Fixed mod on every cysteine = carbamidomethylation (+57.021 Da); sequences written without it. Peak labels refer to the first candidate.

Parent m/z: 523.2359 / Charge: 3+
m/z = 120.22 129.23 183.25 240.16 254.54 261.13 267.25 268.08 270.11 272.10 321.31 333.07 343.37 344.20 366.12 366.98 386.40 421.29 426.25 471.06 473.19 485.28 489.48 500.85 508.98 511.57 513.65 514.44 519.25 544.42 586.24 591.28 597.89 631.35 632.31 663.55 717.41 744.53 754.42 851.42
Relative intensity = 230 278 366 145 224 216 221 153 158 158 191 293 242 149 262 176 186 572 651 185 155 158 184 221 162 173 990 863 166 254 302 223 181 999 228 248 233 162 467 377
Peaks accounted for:
m/z 333.07: y2 +WK
m/z 591.28: y4 +EE
m/z 754.42: y5 +Y
m/z 851.42: y6 +P
m/z 426.25: y6²⁺
m/z 267.25: b2 +EH
m/z 366.12: b3 +V
m/z 586.24: b5 +YG
m/z 717.41: b6 +M
m/z 489.48: b8²⁺ +PY
Leading candidate: EHVYGMPYEEWK
How sure: 99%
Modifications: none | Calculated mass: 1566.6813 Da | Precursor error: +2.9 ppm | Bonds covered: 7 of 11 | Measured neutral mass: 1566.686 Da

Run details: The sample material stems from Methylorubrum extorquens PA1. Recorded for this sample: strain: PA1; material: bacterial cells; setting: in planta (Arabidopsis thaliana phyllosphere). Protease: trypsin. Mass spectrometer: Orbitrap Fusion. Fragmentation method: HCD. Low-resolution MS/MS; allow 0.5 m/z on fragment masses.